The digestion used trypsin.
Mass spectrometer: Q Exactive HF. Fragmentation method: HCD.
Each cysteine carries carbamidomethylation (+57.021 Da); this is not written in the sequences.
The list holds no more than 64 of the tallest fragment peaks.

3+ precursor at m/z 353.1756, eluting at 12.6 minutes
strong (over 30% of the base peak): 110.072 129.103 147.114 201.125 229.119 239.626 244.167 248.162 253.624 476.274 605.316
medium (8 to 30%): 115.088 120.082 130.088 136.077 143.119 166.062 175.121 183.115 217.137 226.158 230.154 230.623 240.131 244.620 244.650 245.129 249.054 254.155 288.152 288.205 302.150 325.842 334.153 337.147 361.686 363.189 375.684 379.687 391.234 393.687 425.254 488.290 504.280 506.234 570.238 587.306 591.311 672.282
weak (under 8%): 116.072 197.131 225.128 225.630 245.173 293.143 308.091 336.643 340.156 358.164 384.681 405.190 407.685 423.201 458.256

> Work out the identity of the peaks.
147.114: y1; 244.167: y2; 391.234: y3; 488.290: y4; 244.650: y4 2+; 166.062: b1; 423.201: b3; 570.238: b4; 334.153: b5 2+; 407.685: b6 2+; 129.103: y1-H2O; 130.088: y1-NH3; 226.158: y2-H2O; 405.190: b3-H2O; 110.072: imm H; 120.082: imm F

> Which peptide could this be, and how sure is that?
1. [Formyl]-HKEM[Oxidation]PFPK - 0.85

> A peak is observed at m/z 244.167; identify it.
Ion: y2. m/z: 244.167. Corresponds to the last 2 residues (PK), charge 1+.

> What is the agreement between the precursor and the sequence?
The calculated m/z comes out at 353.1760, for an error of -1.2 ppm.

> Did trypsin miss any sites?
The enzyme failed to cut after K2, giving a count of 1.

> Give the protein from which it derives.
Beta-casein (CSN2, P02666, Bos taurus), residues 121 to 128.